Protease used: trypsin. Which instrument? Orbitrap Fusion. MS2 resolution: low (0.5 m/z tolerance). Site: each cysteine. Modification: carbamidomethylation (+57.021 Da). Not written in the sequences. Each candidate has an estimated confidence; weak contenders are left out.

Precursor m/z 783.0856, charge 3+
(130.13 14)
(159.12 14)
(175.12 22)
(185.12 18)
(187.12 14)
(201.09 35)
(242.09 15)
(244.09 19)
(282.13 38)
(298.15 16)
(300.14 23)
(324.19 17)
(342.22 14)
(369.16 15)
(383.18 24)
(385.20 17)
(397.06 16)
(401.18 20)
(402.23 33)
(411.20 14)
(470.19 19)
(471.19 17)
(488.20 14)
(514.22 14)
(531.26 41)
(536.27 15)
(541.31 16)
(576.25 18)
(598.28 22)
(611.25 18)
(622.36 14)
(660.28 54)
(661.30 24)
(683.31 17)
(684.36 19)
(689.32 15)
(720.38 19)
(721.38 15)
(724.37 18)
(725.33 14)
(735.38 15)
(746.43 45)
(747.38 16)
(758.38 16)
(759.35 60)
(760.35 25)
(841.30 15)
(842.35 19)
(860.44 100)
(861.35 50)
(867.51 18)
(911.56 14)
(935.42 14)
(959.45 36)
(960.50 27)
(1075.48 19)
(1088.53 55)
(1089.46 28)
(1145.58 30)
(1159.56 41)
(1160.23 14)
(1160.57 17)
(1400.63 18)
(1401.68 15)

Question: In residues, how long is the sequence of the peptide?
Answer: Number of residues: 22.

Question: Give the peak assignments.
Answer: [(159.12, "a2"), (175.12, "y1"), (187.12, "b2"), (282.13, "b3-H2O"), (300.14, "b3"), (385.20, "y4-NH3 or a4"), (402.23, "y4"), (514.22, "y5-NH3"), (531.26, "y5"), (660.28, "y6"), (661.30, "y6 isotope"), (735.38, "b14-H2O²⁺"), (759.35, "y7"), (760.35, "y7 isotope"), (860.44, "y8"), (861.35, "y8 isotope"), (959.45, "y9"), (960.50, "y9 isotope"), (1075.48, "b10"), (1088.53, "y10"), (1089.46, "y10 isotope"), (1159.56, "y11")]

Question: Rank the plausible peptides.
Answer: VSILSPTTFEIAEVTVEEGVAR (prob. 0.99)

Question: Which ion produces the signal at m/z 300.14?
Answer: The m/z 300.14 peak is b3, meaning the first 3 residues (VSI), charge 1+.

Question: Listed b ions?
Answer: b2, b3 and b10.